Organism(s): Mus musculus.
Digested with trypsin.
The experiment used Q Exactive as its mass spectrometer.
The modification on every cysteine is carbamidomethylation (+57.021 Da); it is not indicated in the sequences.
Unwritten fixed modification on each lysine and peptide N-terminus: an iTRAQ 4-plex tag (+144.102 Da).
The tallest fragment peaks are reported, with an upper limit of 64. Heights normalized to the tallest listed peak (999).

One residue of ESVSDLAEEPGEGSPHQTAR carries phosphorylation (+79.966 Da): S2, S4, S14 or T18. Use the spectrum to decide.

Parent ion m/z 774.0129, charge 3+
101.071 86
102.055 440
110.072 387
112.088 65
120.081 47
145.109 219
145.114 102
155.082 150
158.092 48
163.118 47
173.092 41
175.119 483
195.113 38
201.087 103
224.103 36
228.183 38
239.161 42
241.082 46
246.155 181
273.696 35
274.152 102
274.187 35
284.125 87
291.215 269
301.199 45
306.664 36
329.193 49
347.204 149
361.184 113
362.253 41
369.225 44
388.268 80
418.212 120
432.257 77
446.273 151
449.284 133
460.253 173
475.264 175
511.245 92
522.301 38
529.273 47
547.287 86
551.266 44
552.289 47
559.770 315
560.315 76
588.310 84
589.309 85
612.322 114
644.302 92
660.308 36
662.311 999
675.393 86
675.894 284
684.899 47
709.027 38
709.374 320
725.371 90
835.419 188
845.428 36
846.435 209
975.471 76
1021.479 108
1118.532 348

The modification is on S14: ESVSDLAEEPGEGS[Phospho]PHQTAR. Placement on S14 fits y3 at 347.204, y4 at 475.264 and y6 at 709.374; placement on T18 does not. The assignment to S14 agrees with b4 at 547.287, b5 at 662.311 and b7 at 846.435, while the assignment to S4 does not. The observation of b3 at 460.253, b5 at 662.311 and b7 at 846.435 is consistent with S14 and inconsistent with S2.

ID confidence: very high
Peak labels:
imm Q: 101.07
imm E: 102.06
imm H: 110.07
imm R-NH3: 112.09
whole tag: 145.11
internal-PG: 155.08
y1-NH3: 158.09
internal-TA: 173.09
y1: 175.12
internal-AE: 201.09
y2: 246.16
b1: 274.15
internal-EPG: 284.13
y5 2+: 306.66
y3-H2O: 329.19
y3: 347.20
b2: 361.18
y8-H3PO4 2+: 418.21
a3: 432.26
b3: 460.25
y4: 475.26
y10-H3PO4 2+: 511.25
b4-H2O: 529.27
b4: 547.29
y11-H3PO4 2+: 559.77
y5: 612.32
b5-H2O: 644.30
b5: 662.31
y6: 709.37
y8-H3PO4: 835.42
b7: 846.44
b8: 975.47
y10-H3PO4: 1021.48
y11-H3PO4: 1118.53